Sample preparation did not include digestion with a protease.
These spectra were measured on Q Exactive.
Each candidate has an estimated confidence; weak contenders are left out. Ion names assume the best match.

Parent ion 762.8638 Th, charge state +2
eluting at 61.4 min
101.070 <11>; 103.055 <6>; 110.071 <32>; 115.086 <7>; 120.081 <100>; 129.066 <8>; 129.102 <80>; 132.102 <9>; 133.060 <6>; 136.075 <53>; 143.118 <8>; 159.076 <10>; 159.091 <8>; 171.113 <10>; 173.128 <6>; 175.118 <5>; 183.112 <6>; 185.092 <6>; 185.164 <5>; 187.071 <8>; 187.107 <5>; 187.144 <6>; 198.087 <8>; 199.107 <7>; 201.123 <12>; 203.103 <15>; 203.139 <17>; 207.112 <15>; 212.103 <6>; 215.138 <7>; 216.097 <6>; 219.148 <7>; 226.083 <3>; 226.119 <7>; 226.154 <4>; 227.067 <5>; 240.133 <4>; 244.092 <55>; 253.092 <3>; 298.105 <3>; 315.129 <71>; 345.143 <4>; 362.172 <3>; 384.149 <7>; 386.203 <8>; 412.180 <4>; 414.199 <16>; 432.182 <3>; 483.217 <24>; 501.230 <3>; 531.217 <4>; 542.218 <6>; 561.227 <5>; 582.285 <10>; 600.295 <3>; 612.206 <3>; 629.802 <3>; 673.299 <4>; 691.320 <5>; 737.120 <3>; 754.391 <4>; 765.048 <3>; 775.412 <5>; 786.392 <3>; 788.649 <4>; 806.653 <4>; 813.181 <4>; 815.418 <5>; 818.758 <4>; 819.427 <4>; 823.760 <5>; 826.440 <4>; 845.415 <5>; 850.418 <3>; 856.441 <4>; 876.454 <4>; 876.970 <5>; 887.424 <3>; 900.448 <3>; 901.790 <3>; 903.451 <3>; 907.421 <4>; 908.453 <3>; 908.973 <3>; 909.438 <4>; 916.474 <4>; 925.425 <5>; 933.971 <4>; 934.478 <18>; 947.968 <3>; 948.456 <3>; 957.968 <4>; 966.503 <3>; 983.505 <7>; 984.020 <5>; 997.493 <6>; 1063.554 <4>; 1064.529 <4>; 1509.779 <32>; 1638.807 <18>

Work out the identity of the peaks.
- y1, 132.102
- y2, 203.139
- y8, 691.320
- y10, 925.425
- b2, 244.092
- b3, 315.129
- b4, 414.199
- b5, 501.230
- b6, 600.295
- y10-H2O, 907.421
- b2-H2O, 226.083
- b2-NH3, 227.067
- b3-NH3, 298.105
- b5-H2O, 483.217
- b6-H2O, 582.285
- a2, 216.097
- a4, 386.203
- internal GGTE, 345.143
- imm. Q, 101.070
- imm. F, 120.081

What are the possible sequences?
DQAVSVSFGGTEGSAL (very strong, 99%)